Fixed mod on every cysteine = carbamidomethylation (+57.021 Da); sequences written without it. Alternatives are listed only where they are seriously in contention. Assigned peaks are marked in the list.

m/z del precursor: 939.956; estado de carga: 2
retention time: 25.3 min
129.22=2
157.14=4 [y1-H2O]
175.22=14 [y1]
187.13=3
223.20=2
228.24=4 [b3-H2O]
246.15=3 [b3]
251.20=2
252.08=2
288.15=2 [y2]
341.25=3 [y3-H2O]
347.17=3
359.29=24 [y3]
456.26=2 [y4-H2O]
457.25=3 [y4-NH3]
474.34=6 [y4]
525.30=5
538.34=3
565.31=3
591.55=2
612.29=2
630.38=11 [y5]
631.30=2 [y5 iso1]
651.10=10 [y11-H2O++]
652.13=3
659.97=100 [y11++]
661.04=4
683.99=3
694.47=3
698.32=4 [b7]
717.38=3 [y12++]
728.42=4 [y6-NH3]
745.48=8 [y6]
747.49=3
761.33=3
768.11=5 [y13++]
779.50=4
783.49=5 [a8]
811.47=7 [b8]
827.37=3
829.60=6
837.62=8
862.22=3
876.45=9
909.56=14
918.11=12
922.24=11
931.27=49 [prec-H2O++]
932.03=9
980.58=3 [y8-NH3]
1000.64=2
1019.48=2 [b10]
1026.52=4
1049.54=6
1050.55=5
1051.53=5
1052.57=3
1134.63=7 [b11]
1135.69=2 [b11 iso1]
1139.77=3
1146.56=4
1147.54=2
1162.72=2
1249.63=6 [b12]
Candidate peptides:
1) TSGVTDHLAHDDRDALR (prob. 0.99)
PTMs: none
Formula: C76H123N27O29
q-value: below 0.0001
Protein: Carboxyl transferase domain protein (MSMEG_4717, A0R1D9)
Residues: 227-243
Taxon: Mycolicibacterium smegmatis

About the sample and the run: Sampled organism(s): Mycolicibacterium smegmatis. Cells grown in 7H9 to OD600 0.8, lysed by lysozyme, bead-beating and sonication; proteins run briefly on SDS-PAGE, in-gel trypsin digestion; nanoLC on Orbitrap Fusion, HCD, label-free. Sample details: material: whole cells; medium: Middlebrook 7H9; time: mid-exponential phase (OD600 0.8); genotype: wild type. Protein digestion was performed with trypsin. Note that the instrument was Orbitrap Fusion. Fragment masses are of low resolution, good to about 0.5 m/z.